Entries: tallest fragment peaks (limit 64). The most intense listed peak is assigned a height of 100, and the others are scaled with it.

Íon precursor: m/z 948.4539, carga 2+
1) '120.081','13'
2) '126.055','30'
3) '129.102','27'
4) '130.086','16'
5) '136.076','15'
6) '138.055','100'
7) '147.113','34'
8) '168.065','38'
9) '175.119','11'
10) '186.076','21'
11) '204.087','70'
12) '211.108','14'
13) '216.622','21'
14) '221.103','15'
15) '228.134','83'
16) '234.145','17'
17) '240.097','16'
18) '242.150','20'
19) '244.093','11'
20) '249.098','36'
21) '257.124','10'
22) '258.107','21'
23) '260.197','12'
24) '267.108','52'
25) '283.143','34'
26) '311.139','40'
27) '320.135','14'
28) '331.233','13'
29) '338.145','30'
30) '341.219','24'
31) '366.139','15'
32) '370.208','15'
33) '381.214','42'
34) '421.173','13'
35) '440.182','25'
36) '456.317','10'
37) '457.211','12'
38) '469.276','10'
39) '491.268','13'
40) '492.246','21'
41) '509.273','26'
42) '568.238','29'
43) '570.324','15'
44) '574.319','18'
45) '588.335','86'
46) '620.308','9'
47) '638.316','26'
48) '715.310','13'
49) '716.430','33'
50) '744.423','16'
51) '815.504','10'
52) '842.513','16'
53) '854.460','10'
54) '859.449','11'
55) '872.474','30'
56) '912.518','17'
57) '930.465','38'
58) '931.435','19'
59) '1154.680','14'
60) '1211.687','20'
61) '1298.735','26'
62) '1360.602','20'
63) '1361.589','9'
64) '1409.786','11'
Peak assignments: 129.102 y1-18; 130.086 y1-17; 147.113 y1; 249.098 b2-18; 260.197 y2; 267.108 b2; 320.135 b3-18; 331.233 y3; 338.145 b3; 568.238 b10-17^2+; 574.319 y5; 744.423 y7; 859.449 y8
Peptide: EHASNEQQLDAVNEAIK - strong
Modified residues: none
Molecular formula: C78H126N24O31
Theoretical neutral mass: 1894.9021 Da
Precursor mass error: -4.7 ppm
Share of listed intensity explained: 20%
Cleavages seen: 8 of 16
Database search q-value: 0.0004
Organism: Mus musculus
Neutral mass: 1894.893 Da
Stretches of unproven order: E1-H2, S4-L9, A11-V12, N13-E14

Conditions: The biological source of the sample is Mus musculus. Sample details: strain: E14 embryonic stem cells; material: cells; treatment: bait: 3HA-Ssrp1; extract: anti-HA immunoprecipitation. Enzyme: trypsin. Fragment spectra were generated by HCD and measured on Q Exactive.